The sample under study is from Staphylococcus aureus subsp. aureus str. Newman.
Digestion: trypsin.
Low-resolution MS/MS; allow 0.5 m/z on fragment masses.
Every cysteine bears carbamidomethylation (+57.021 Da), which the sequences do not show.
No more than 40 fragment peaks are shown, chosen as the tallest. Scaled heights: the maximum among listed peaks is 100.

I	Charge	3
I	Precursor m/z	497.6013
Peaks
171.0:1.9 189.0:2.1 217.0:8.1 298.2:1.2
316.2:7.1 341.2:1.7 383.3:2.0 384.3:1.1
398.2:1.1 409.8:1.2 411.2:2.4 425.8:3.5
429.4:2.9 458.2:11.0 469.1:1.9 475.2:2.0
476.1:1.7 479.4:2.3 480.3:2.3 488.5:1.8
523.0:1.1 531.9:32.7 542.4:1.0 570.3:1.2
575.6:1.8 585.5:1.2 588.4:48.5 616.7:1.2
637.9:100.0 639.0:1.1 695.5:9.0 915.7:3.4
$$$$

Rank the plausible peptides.
#1 TDVLFPWEKLDK, probability 99%

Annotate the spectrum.
189.0 a2; 217.0 b2; 316.2 b3; 411.2 b4-H2O; 425.8 y10+++; 429.4 b4; 458.2 y7++ or y11-H2O+++; 531.9 y8++; 588.4 y9++; 637.9 y10++; 695.5 y11++; 915.7 y7

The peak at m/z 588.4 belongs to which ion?
The peak at m/z 588.4 comes from y9++, that is, the last 9 residues (LFPWEKLDK), charge 2+.

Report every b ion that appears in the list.
b2, b3 and b4.

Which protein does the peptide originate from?
S-adenosylmethionine synthase (metK, A6QHX0), residues 377 to 388.